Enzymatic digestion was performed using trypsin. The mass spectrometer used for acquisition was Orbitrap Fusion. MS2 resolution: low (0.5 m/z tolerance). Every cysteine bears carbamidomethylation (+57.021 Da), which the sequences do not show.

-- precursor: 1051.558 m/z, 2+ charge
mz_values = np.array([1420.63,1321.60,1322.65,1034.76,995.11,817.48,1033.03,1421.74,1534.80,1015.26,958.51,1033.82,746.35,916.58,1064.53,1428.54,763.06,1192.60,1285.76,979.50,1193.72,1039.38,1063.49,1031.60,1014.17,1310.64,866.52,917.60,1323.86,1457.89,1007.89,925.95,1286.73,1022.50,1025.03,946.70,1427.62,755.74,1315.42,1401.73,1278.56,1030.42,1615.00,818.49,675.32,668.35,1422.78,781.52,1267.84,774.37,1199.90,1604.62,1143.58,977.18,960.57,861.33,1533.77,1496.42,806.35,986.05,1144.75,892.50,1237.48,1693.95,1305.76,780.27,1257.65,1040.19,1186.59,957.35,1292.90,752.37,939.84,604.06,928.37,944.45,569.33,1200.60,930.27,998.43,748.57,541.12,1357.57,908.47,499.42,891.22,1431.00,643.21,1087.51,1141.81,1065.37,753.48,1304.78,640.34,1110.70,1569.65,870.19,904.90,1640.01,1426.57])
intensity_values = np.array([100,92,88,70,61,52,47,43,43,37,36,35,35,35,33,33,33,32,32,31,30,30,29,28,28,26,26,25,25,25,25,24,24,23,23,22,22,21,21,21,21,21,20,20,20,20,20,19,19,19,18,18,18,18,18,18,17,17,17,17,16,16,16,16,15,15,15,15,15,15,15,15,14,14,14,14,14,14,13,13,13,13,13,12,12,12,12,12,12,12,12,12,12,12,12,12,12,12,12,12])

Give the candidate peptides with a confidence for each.
#1 LPSLSALVEEFVAAEAEAQK [high]

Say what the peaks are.
m/z 569.33: b6
m/z 675.32: y6
m/z 746.35: y7
m/z 781.52: b8
m/z 817.48: y8
m/z 818.49: y8 M+1
m/z 892.50: b9-H2O
m/z 916.58: y9
m/z 917.60: y9 M+1
m/z 946.70: y18^2+
m/z 995.11: y19^2+
m/z 1039.38: b10
m/z 1040.19: b10 M+1
m/z 1063.49: y10
m/z 1186.59: b11
m/z 1192.60: y11
m/z 1193.72: y11 M+1
m/z 1285.76: b12
m/z 1286.73: b12 M+1
m/z 1321.60: y12
m/z 1322.65: y12 M+1
m/z 1420.63: y13
m/z 1421.74: y13 M+1
m/z 1427.62: b14
m/z 1533.77: y14
m/z 1604.62: y15

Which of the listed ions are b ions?
b6, b8, b10, b11, b12 and b14.